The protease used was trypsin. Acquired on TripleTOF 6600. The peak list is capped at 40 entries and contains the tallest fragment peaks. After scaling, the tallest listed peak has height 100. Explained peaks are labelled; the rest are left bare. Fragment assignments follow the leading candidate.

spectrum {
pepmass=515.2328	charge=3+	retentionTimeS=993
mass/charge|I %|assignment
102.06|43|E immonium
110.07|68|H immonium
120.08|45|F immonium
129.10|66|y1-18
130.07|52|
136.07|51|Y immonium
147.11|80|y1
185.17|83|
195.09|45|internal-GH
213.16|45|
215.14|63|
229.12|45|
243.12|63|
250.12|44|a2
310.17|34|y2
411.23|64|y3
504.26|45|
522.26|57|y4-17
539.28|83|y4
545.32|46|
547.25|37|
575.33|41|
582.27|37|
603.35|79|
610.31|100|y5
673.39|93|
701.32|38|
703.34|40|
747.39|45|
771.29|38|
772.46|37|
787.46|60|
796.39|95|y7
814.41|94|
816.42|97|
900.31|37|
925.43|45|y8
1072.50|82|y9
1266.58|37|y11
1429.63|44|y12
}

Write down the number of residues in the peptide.
Peptide length = 13 residues.

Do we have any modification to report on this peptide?
No, none to report.

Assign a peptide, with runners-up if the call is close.
NYGHFEGEAQTYK, almost certain, 99%

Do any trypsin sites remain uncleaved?
No.

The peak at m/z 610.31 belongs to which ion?
The peak at m/z 610.31 is y5: the last 5 residues (AQTYK), charge 1+.

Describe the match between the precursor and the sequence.
The m/z should be 515.2319 in theory, so the error is +1.7 ppm.